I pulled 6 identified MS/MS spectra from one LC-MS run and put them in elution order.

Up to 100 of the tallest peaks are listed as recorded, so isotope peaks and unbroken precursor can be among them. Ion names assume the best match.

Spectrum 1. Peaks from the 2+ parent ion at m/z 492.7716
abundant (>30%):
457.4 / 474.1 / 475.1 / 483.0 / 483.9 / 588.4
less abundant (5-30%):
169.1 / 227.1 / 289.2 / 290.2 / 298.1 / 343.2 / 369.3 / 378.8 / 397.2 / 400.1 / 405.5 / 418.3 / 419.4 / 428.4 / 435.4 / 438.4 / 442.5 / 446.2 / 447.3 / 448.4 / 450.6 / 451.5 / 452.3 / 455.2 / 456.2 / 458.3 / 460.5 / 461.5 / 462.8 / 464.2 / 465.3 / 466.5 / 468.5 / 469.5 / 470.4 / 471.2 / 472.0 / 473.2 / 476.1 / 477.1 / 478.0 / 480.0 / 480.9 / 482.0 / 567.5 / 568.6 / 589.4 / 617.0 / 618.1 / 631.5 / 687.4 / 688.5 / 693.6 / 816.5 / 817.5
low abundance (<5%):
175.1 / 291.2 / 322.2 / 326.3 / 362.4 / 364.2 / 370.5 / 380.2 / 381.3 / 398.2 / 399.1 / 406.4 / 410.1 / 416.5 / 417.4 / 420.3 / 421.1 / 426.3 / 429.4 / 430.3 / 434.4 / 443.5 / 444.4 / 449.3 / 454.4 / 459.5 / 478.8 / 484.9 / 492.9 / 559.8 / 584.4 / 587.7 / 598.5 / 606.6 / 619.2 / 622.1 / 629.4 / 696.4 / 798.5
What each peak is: 457.4 = y(9)++, 588.4 = y(6), 816.5 = y(8), 687.4 = y(7), 397.2 = b(4), 567.5 = b(6), 589.4 = y(6) isotope, 298.1 = b(3), 289.2 = y(3), 369.3 = a(4), 817.5 = y(8) isotope, 418.3 = y(4), 688.5 = y(7) isotope, 169.1 = b(2), 568.6 = b(6) isotope, 696.4 = b(7), 398.2 = b(4) isotope, 380.2 = b(4)-NH3
Candidates, best first:
1) APQ(deam)VVAEAAK (0.99)
Organism: Homo sapiens
Observed mass: 983.529 Da
Order not fixed by the main ion series: V5-A6, A8-K10

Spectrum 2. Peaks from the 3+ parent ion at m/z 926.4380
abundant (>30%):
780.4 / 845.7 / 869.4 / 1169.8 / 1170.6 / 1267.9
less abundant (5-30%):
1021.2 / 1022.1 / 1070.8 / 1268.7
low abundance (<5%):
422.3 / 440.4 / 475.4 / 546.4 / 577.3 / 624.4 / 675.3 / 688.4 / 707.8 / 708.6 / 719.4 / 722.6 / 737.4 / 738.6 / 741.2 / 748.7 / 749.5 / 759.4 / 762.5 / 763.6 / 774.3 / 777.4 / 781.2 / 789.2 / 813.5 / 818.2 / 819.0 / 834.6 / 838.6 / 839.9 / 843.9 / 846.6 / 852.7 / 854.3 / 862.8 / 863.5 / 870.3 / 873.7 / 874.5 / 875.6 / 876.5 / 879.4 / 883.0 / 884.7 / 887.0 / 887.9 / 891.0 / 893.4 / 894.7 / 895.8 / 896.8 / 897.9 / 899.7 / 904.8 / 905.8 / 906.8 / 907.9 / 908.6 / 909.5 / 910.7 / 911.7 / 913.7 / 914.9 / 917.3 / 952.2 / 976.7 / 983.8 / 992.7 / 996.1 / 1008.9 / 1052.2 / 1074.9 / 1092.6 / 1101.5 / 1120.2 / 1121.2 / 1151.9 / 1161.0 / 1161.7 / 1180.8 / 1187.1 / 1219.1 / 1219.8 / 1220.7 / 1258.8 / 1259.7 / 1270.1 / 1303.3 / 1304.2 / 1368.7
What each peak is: 1169.8 = y(23)++, 845.7 = y(25)+++, 869.4 = y(26)+++, 1267.9 = y(25)++, 780.4 = y(23)+++ or y(15)-H2O++, 1021.2 = y(20)++, 1070.8 = y(21)++, 1303.3 = y(26)++, 422.3 = b(5)-H2O, 762.5 = y(8), 1121.2 = y(22)++, 440.4 = b(5), 899.7 = y(17)++, 1219.1 = y(24)++, 875.6 = y(9), 876.5 = y(9) isotope, 763.6 = y(8) isotope
Candidates, best first:
1) ATAPVPTVGEGYGYGHESELSQ(deam)ASAAAR (0.85)
2) none of these (0.15)
Organism: Homo sapiens
Observed mass: 2776.292 Da
Order not fixed by the main ion series: A1-T2, G9-G11, Y12-E19, S21-R28

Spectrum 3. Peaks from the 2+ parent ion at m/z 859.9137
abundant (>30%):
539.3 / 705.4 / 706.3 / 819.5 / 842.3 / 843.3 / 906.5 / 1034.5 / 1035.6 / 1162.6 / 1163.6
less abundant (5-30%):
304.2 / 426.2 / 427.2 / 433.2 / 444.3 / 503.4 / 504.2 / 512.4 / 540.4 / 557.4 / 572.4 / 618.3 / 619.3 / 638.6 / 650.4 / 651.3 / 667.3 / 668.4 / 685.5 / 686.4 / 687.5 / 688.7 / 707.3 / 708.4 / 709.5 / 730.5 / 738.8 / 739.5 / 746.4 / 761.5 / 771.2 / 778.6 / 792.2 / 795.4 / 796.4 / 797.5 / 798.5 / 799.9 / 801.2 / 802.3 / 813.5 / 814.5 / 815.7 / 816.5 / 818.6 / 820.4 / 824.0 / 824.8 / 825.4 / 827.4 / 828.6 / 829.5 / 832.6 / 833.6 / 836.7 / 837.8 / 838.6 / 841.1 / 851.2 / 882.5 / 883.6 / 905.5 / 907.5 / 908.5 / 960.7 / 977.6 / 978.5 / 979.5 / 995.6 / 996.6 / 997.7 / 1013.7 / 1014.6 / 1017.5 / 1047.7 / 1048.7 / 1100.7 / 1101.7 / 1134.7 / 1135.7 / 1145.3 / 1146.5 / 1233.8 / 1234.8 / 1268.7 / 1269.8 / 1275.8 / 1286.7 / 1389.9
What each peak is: 706.3 = y(6), 906.5 = y(8), 1034.5 = y(9), 1162.6 = y(10), 539.3 = b(5)-H2O, 819.5 = y(7), 1035.6 = y(9) isotope, 1163.6 = y(10) isotope, 907.5 = y(8) isotope, 796.4 = b(7)-NH3, 707.3 = y(6) isotope, 619.3 = y(5), 795.4 = b(7)-H2O or y(14)++, 1017.5 = y(9)-NH3, 996.6 = b(9)-NH3, 1275.8 = y(11), 667.3 = b(6)-H2O, 504.2 = y(4), 433.2 = y(3), 426.2 = b(4)-H2O, 995.6 = b(9)-H2O, 797.5 = b(7)-NH3 isotope, 851.2 = precursor-H2O++, 557.4 = b(5), 685.5 = b(6), 1013.7 = b(9), 813.5 = b(7), 1014.6 = b(9) isotope, 638.6 = y(11)++, 1100.7 = b(10), 444.3 = b(4), 820.4 = y(7) isotope, 1269.8 = b(12)-NH3, 882.5 = b(8)-H2O, 1286.7 = b(12), 304.2 = y(2), 1268.7 = b(12)-H2O, 997.7 = b(9)-NH3 isotope, 1101.7 = b(10) isotope
Candidates, best first:
1) Q(deam)ISNLQQSISDAEQ(deam)R (0.95)
Organism: Homo sapiens
Observed mass: 1717.813 Da
Order not fixed by the main ion series: Q1-N4, Q14-R15

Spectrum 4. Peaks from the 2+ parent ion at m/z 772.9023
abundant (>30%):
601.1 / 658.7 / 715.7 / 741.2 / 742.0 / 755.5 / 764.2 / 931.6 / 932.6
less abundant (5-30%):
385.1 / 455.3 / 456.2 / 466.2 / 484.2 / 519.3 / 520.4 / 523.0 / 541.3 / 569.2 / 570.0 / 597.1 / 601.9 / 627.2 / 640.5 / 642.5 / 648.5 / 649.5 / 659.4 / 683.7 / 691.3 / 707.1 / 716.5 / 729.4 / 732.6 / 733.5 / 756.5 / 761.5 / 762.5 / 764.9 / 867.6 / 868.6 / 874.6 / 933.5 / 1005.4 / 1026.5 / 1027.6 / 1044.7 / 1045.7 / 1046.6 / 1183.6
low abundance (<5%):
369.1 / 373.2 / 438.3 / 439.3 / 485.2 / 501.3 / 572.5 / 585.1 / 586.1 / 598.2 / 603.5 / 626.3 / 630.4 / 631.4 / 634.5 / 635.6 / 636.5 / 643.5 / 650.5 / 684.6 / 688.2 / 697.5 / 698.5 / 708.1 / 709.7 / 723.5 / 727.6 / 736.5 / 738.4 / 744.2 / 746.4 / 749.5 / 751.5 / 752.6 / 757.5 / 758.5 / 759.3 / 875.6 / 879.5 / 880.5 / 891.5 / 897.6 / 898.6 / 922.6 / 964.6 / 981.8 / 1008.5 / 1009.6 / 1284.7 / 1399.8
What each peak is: 601.1 = y(11)++, 715.7 = y(13)++, 658.7 = y(12)++, 931.6 = y(8), 764.2 = precursor-H2O++, 519.3 = y(4), 761.5 = y(6), 1044.7 = y(9), 648.5 = y(5), 484.2 = b(5)-NH3, 762.5 = y(6) isotope, 649.5 = y(5) isotope, 1026.5 = b(10), 385.1 = b(4)-NH3, 874.6 = y(7), 630.4 = y(5)-H2O, 897.6 = b(9), 1009.6 = b(10)-NH3, 1008.5 = b(10)-H2O, 879.5 = b(9)-H2O, 485.2 = b(5)-NH3 isotope
Candidates, best first:
1) DNN(deam)GVIGLLEPM(ox)KK (0.95)
Organism: Homo sapiens
Observed mass: 1543.790 Da
Order not fixed by the main ion series: G4-V5, P11-K14

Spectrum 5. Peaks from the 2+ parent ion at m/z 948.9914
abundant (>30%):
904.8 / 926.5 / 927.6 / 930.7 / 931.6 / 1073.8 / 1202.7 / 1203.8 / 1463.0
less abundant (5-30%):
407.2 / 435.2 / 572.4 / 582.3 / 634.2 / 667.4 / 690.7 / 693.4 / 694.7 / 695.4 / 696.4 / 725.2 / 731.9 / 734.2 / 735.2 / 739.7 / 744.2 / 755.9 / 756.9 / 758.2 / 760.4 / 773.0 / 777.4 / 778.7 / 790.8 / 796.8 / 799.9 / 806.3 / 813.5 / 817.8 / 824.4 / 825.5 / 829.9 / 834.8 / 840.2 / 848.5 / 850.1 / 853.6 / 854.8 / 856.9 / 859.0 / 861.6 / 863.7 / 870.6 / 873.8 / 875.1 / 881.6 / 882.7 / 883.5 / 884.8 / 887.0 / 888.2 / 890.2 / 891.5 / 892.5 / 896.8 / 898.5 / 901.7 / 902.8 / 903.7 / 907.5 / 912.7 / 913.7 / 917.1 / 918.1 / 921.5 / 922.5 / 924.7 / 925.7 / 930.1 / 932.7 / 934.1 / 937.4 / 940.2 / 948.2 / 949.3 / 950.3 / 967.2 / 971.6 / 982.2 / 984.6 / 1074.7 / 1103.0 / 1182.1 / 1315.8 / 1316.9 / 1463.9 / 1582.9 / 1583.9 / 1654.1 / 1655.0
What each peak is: 926.5 = y(10), 1073.8 = y(11), 1202.7 = y(12), 927.6 = y(10) isotope, 1203.8 = y(12) isotope, 1463.0 = y(14), 1074.7 = y(11) isotope, 1315.8 = y(13), 1316.9 = y(13) isotope, 971.6 = b(8), 824.4 = b(7), 695.4 = b(6), 1463.9 = y(14) isotope, 1582.9 = b(15), 582.3 = b(5), 825.5 = b(7) isotope, 572.4 = y(6), 731.9 = y(14)++, 696.4 = b(6) isotope, 891.5 = y(17)++, 667.4 = a(6) or y(7)-H2O, 435.2 = b(4), 1583.9 = b(15) isotope, 407.2 = a(4), 940.2 = precursor-H2O++
Candidates, best first:
1) DYGVFIQ(deam)FPSGLSGLAPK (0.99)
Organism: Homo sapiens
Observed mass: 1895.968 Da
Order not fixed by the main ion series: Y2-V4, P9-L12, S13-L15, A16-K18

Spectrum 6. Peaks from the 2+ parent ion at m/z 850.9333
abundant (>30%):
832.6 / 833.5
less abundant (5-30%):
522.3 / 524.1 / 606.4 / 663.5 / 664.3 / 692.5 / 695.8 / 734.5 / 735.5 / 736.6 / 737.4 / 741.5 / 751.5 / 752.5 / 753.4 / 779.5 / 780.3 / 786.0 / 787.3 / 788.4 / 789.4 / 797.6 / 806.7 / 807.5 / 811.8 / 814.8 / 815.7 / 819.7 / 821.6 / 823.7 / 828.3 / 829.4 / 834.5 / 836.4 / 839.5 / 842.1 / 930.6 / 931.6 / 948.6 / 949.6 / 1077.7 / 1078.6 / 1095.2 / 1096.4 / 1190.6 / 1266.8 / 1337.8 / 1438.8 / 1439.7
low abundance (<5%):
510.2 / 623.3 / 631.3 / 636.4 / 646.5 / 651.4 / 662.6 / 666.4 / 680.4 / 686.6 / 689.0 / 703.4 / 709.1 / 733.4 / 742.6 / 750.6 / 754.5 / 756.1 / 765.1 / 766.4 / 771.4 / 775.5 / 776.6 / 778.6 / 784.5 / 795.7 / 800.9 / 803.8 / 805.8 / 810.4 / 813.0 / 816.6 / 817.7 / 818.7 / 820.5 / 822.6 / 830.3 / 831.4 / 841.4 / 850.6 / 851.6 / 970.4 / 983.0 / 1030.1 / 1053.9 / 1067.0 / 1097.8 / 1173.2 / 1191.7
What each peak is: 832.6 = b(7)-H2O, 753.4 = b(6), 1438.8 = b(13), 930.6 = y(9)-H2O, 948.6 = y(9), 1077.7 = y(10)-H2O, 735.5 = b(6)-H2O, 1096.4 = b(9), 1439.7 = b(13) isotope, 734.5 = y(7)-H2O, 1337.8 = b(12), 752.5 = y(7), 606.4 = b(5), 754.5 = b(6) isotope
Candidates, best first:
1) YETVIM(ox)PVFGIATPF (0.98)
Organism: Homo sapiens
Observed mass: 1699.852 Da
Specificity: one end was not made by the enzyme
Order not fixed by the main ion series: Y1-I5, P7-V8, G10-A12, P14-F15

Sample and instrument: This sample is of Homo sapiens origin. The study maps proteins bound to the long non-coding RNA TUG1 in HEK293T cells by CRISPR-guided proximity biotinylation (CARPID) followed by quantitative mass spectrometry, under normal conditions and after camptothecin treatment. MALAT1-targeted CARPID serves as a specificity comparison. CARPID: dCasRx-guided biotin ligase labelling of lncRNA-proximal proteins in HEK293T cells, streptavidin enrichment of biotinylated proteins, digestion and quantitative LC-MS/MS. Recorded for this sample: strain: HEK293T; material: cells; treatment: bait: MALAT1-targeting guide RNA; method: CARPID proximity labelling, LC-MS/MS. The enzyme used for digestion was trypsin. The fragment scans are low resolution (about ±0.5 m/z).